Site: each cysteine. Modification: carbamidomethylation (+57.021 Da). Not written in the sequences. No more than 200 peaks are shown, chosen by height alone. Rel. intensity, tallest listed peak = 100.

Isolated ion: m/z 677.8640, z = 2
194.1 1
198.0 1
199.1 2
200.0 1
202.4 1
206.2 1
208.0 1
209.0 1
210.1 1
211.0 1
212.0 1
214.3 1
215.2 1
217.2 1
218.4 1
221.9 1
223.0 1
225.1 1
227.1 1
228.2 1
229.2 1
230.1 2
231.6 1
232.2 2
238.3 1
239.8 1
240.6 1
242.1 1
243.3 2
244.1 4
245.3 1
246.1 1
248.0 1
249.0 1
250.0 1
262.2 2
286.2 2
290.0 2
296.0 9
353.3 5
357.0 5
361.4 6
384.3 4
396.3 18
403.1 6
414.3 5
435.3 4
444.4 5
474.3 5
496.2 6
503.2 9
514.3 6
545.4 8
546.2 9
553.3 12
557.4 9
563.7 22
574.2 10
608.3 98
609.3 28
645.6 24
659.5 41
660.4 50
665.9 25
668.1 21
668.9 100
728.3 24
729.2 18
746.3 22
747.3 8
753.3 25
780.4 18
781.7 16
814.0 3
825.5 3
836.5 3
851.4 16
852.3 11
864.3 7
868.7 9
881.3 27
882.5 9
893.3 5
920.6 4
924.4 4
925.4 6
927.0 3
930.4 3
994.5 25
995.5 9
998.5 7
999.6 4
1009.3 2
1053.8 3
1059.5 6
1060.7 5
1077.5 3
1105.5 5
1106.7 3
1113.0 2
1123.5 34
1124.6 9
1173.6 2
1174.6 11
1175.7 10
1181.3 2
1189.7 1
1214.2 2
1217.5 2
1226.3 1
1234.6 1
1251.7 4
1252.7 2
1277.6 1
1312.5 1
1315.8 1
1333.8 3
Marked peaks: [(668.9, "parent-H2O++"), (1123.5, "y9+"), (881.3, "y7+"), (994.5, "y8+"), (753.3, "y6+"), (553.3, "y4+"), (1174.6, "b10+"), (1175.7, "b10+ iso1"), (296.0, "y2+"), (1124.6, "y9+ iso1"), (882.5, "y7+ iso1"), (995.5, "y8+ iso1"), (864.3, "y7-NH3+"), (361.4, "b3+"), (1059.5, "b9+"), (474.3, "b4+"), (1105.5, "y9-H2O+"), (930.4, "b8+"), (1106.7, "y9-H2O+ iso1"), (232.2, "b2+")]
Best match: VK(+4.03)ELQAEQEDR(+6.02)
P(correct): 0.99
Mods: a SILAC label on K2 and a heavy SILAC label on R11
Monoisotopic mass: 1353.7133 Da
Precursor error: +0.1 ppm
Matched intensity: 32%
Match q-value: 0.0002
Protein: Vigilin (HDLBP, Q00341)
Residues: 1038-1048

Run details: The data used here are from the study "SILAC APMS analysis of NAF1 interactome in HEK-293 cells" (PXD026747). The sample was taken from Homo sapiens. Recorded for this sample: strain: Flp-In T-REx 293; material: cells; time: 3 h induction. Digestion enzyme: trypsin. For these measurements the instrument was LTQ Orbitrap Elite. Expect fragment mass errors of up to 0.5 m/z.